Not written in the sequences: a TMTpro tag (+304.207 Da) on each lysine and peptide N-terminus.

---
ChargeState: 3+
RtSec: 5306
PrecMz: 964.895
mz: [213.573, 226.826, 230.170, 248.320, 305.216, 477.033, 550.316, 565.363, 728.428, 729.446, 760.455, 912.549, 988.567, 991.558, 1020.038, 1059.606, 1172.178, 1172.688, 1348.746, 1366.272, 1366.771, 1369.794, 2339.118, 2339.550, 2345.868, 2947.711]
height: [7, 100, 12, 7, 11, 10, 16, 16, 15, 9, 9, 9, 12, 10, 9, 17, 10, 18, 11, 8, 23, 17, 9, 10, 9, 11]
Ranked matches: {"SGTPLVEAIKNDFALYNK": "90%"}
Mods: only the fixed ones
Bond coverage: 8 of 17
Protein's organism: Bdellovibrio bacteriovorus
Neutral mass: 2891.663 Da
Order not fixed by the main ion series: S1-T3, P4-L5, V6-E7, K10-F13, A14-L15, N17-K18
Peak labels:
305.216 → cleaved tag
550.316 → b3
565.363 → y2
728.428 → y3
760.455 → b5
912.549 → y5
988.567 → b7
1059.606 → b8
1172.178 → y15^2+
1172.688 → b9

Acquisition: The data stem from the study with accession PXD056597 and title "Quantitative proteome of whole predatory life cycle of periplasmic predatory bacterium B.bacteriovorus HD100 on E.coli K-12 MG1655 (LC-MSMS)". Taxon: Bdellovibrio bacteriovorus HD100. The proteins underwent trypsin digestion. For these measurements the instrument was Orbitrap Fusion Lumos.